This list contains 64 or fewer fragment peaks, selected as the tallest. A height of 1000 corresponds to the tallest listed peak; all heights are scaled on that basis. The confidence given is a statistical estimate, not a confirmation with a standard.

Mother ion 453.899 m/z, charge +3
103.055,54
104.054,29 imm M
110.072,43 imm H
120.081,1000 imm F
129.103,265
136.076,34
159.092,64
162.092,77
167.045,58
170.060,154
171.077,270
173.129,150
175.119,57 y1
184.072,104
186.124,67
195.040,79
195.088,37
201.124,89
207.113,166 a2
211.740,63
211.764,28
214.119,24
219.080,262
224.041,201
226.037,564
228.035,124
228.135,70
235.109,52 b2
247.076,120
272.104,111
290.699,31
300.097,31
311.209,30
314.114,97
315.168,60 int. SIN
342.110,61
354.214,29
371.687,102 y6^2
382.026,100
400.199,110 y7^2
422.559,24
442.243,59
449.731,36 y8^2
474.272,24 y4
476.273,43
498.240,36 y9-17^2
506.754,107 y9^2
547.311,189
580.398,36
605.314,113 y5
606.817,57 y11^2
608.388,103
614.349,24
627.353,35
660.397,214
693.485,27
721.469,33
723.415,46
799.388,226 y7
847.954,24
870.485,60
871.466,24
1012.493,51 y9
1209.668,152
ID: FSINVGHMEVAR
Certainty: secure
Mods: none
Backbone bonds with an ion: 9 of 11
Organism: Bacillus subtilis
Observed mass: 1358.675 Da

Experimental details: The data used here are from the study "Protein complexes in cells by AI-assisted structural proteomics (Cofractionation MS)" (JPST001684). Taxon: Bacillus subtilis subsp. subtilis str. 168. Sample conditions: strain: 168. The protease used was trypsin. MS instrument: Q Exactive.